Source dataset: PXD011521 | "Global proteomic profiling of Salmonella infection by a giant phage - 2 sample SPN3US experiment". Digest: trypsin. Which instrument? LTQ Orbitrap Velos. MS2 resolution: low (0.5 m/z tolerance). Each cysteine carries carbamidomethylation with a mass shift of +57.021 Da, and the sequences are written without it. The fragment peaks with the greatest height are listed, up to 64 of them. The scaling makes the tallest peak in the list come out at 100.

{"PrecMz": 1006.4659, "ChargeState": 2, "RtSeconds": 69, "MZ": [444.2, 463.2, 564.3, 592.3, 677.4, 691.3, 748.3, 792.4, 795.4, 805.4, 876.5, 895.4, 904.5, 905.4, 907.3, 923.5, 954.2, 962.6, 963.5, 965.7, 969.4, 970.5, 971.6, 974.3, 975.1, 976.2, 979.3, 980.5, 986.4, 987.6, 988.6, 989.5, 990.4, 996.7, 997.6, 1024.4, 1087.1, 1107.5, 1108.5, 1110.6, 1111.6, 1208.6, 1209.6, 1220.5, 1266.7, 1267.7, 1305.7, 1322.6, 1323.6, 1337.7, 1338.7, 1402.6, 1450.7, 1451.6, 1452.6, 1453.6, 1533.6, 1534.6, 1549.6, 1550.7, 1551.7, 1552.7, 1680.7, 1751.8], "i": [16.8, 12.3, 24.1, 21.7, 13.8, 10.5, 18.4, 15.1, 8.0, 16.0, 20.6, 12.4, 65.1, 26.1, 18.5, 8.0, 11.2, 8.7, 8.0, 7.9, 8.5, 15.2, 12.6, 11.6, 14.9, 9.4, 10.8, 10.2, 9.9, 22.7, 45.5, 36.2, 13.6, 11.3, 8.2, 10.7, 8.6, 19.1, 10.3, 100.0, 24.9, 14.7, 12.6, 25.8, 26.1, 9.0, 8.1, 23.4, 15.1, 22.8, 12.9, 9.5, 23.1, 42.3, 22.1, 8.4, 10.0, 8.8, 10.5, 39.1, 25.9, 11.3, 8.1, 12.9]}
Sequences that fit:
  NM[Oxidation]SIVENTVTDTVEMANK (confidence 0.99)
Modifications: oxidation on M2
Elemental formula: C81H138N22O33S2
Calculated mass: 2010.9238 Da
Intensity explained: 34%
Bond coverage: 12 of 17
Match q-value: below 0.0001
Residues the ladder does not order: N1-I4, V9-T10, N17-K18
Assignments:
b4-H2O: 444.2
y4: 463.2
y5: 592.3
y6: 691.3
y7: 792.4
y8: 907.3
b9-H2O: 986.4
y10: 1107.5
y10 13C: 1108.5
y11: 1208.6
y11 13C: 1209.6
b11: 1220.5
y12: 1322.6
y12 13C: 1323.6
b13-H2O: 1402.6
y13: 1451.6
y13 13C: 1452.6
b14: 1549.6
y14: 1550.7
y14 13C: 1551.7
b15: 1680.7
b16: 1751.8